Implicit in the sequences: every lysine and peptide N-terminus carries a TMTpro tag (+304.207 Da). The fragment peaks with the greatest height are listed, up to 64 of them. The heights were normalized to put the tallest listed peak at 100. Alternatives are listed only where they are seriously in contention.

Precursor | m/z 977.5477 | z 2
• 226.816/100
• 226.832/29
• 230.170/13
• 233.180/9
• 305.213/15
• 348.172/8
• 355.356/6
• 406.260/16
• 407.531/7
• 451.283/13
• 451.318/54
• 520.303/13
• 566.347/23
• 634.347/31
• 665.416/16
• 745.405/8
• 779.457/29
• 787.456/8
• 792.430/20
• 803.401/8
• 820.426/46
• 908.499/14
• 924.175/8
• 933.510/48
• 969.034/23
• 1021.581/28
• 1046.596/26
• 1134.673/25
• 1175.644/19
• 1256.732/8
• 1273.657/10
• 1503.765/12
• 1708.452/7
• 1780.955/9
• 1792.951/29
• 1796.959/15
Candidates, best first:
  TNNWLLENVDK: 99%
PTMs: only the fixed ones; Elemental formula: C75[13C]14H142N18[15N]4O26; Theoretical neutral mass: 1953.0817 Da; Mass error: -0.4 ppm; Intensity explained: 62%; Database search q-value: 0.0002; Protein match: Proline iminopeptidase (pip, Q6MHR0); Location: 242-252; Protein's organism: Bdellovibrio bacteriovorus; Measured neutral mass: 1953.081 Da; Order taken from the database: none
What each peak is:
305.21: intact tag
406.26: b(1)
451.32: y(1)
520.30: b(2)
566.35: y(2)
634.35: b(3)
665.42: y(3)
779.46: y(4)
792.43: a(4)
803.40: b(4)-NH3
820.43: b(4)
908.50: y(5)
933.51: b(5)
969.03: parent-NH3^2
1021.58: y(6)
1046.60: b(6)
1134.67: y(7)
1175.64: b(7)
1503.77: b(10)

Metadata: Biological source: Bdellovibrio bacteriovorus HD100. The sample: strain: HD100 and K-12 MG1655; material: cell pellet; genotype: wild type; medium: Ca/HEPES buffer. Protein digestion was performed with trypsin. Instrument of acquisition: Orbitrap Fusion Lumos.